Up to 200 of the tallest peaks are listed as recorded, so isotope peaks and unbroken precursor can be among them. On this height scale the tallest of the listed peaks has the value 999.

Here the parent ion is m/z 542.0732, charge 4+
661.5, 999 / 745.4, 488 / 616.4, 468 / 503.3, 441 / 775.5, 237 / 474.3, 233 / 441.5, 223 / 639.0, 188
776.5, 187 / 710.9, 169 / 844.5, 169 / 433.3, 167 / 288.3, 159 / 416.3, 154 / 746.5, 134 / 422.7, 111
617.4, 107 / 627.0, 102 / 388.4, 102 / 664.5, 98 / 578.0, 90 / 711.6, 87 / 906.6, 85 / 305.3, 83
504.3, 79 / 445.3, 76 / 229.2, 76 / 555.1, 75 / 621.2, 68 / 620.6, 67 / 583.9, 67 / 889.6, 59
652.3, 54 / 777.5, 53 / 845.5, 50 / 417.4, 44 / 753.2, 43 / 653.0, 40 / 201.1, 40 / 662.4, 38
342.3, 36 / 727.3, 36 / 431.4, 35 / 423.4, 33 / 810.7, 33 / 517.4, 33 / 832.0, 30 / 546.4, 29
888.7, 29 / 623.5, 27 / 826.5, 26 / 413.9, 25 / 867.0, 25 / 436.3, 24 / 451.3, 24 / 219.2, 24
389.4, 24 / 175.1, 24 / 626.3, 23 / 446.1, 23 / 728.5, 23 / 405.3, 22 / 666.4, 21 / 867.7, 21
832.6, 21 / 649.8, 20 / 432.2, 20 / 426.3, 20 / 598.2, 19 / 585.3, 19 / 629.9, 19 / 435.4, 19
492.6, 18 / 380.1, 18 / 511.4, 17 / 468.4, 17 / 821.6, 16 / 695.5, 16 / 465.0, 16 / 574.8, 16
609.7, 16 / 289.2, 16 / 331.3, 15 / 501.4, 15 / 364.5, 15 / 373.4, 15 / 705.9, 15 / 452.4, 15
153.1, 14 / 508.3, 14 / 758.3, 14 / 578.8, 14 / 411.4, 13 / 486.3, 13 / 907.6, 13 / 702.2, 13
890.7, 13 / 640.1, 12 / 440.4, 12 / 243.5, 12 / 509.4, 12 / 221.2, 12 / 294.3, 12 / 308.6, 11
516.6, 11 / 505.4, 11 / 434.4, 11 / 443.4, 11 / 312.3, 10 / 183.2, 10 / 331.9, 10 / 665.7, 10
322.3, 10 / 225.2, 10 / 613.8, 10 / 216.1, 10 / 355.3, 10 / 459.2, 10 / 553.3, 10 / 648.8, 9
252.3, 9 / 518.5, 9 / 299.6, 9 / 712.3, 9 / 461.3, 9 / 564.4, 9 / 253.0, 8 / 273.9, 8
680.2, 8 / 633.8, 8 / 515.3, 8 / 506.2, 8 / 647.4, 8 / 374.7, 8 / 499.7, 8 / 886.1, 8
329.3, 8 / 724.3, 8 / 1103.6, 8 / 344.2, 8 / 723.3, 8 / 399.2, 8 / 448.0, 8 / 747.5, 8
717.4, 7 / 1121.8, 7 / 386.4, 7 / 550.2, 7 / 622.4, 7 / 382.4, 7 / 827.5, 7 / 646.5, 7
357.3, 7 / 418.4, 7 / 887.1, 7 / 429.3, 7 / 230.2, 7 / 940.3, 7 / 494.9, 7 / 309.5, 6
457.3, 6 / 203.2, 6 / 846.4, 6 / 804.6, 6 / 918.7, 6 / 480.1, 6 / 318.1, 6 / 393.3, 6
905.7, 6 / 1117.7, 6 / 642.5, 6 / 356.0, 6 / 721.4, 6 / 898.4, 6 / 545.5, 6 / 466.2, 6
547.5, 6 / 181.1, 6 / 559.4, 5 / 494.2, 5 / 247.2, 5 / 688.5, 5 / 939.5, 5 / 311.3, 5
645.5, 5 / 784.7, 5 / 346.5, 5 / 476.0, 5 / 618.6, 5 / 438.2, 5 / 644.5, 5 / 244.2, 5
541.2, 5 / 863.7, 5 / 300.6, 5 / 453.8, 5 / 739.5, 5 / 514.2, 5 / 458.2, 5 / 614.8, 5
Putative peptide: [iTRAQ8plex]-QLDDLK[iTRAQ8plex]VELSQLR
Posterior probability: 0.99
Chemical formula: C81[13C]14H165N25[15N]2O29; Monoisotopic mass: 2164.2677 Da; Precursor error: -1.8 ppm; Backbone bonds with an ion: 11 of 12; Order taken from the database: D4-L5
Fragment matches: {"661.5": "b3+ or b6++", "745.4": "y6+", "616.4": "y5+", "503.3": "y4+", "775.5": "b8++", "639.0": "y8++", "710.9": "b7++", "844.5": "y7+", "433.3": "b1+", "288.3": "y2+", "416.3": "y3+", "746.5": "y6+ iso1", "422.7": "y7++", "617.4": "y5+ iso1", "504.3": "y4+ iso1", "889.6": "b5+", "845.5": "y7+ iso1", "417.4": "y3+ iso1", "753.2": "y10++", "810.7": "y11++", "832.0": "b9++", "546.4": "b2+", "826.5": "y7-H2O+", "175.1": "y1+", "405.3": "a1+", "890.7": "b5+ iso1", "434.4": "b1+ iso1", "827.5": "y7-H2O+ iso1", "547.5": "b2+ iso1"}

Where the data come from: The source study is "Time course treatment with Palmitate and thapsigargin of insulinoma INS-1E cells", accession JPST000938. The biological source of the sample is Rattus rattus. Sample conditions: material: INS-1E insulinoma cells; strain: INS-1E. Cleaved with trypsin. Spectra were recorded on LTQ Orbitrap Velos using CID fragmentation. Expect fragment mass errors of up to 0.5 m/z.